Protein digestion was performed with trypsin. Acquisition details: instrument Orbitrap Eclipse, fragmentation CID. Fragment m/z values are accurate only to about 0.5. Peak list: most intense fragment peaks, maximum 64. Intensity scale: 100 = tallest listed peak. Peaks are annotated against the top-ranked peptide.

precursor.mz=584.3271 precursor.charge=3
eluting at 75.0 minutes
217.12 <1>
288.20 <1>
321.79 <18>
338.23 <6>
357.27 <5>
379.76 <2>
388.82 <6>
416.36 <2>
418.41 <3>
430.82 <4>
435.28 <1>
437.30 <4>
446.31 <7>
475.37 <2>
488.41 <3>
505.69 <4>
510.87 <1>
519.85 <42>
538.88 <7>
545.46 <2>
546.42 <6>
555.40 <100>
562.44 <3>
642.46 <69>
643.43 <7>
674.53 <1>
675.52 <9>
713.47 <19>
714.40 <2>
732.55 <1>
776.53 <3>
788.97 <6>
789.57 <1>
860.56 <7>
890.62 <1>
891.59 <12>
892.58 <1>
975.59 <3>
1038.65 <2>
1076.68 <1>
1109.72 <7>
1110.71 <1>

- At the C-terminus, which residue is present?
  Arginine, symbol R.

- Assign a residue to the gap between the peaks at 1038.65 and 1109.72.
  The gap comes to 71.07. The residue that fits is alanine (A), residue mass 71.04.

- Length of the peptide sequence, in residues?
  13 residues in total.

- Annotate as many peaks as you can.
  y(5)++ (321.79) | y(6)++ (357.27) | b(5)++ (388.82) | y(3) (416.36) | y(7)++ (430.82) | b(6)-H2O++ (437.30) | b(6)++ (446.31) | b(7)++ (519.85) | y(9)++ (538.88) | y(4) (545.46) | b(8)-H2O++ (546.42) | b(8)++ (555.40) | b(3) (562.44) | y(5) (642.46) | y(5) isotope (643.43) | b(4) (675.52) | y(6) (713.47) | y(6) isotope (714.40) | b(5) (776.53) | b(12)++ (788.97) | y(7) (860.56) | b(6) (891.59) | b(6) isotope (892.58) | y(8) (975.59) | b(7) (1038.65) | y(9) (1076.68) | b(8) (1109.72) | b(8) isotope (1110.71)

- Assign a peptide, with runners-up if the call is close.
  (+304.21)-TVGITDFAPEQIR, 99%

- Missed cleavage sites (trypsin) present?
  Zero missed sites.